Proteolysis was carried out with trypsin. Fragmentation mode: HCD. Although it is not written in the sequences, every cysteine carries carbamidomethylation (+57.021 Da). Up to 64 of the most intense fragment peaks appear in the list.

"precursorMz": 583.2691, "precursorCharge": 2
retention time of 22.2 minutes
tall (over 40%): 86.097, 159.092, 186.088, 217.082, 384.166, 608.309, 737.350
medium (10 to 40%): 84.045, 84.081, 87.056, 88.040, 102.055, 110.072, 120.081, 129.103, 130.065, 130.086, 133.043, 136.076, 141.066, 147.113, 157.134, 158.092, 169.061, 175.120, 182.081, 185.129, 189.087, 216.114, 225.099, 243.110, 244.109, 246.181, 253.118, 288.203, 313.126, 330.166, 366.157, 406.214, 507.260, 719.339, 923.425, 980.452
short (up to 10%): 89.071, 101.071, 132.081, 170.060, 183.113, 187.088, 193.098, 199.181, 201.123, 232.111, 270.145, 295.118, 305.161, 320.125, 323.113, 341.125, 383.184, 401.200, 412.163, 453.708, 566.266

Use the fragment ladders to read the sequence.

The precursor is at m/z 583.2691, its charge is 2+, and its neutral mass is 1164.524 Da.

y ladder as read from the C-terminus, with water plus a proton (19.018) as the base:
y1 147.113: +128.095 = K
y2 246.181: +99.068 = V
y3 406.214: +160.033 = C(+57.02)
y4 507.260: +101.046 = T
y5 608.309: +101.049 = T
y6 737.350: +129.041 = E
y7 923.425: +186.075 = W
y8 980.452: +57.027 = G
MH+ - last y ion: 185.08 = perhaps A + N, or G + Q (order unknown)

b series, N-terminal residue first, counted from a proton (1.007):
b2 186.088: +185.081 = perhaps A + N, or G + Q (order unknown)
b3 243.110: +57.022 = G

So far the sequence reads [185.081]GWETTCVK, with masses in place of the unread parts.

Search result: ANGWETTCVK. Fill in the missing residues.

AN weighs 185.080, for the gap of 185.081.
Whole peptide: calculated 1164.523 Da, measured 1164.524.

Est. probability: 99%
What each peak is: 84.045 -> immonium E-H2O, 84.081 -> immonium K-NH3, 87.056 -> immonium N, 102.055 -> immonium E, 129.103 -> y1-H2O, 130.086 -> y1-NH3, 133.043 -> immonium C(cam), 147.113 -> y1, 158.092 -> a2, 159.092 -> immonium W, 169.061 -> b2-NH3, 186.088 -> b2, 225.099 -> b3-H2O, 243.110 -> b3, 246.181 -> y2, 406.214 -> y3, 412.163 -> b4-NH3, 453.708 -> y7-NH3++, 507.260 -> y4, 608.309 -> y5, 719.339 -> y6-H2O, 737.350 -> y6, 923.425 -> y7, 980.452 -> y8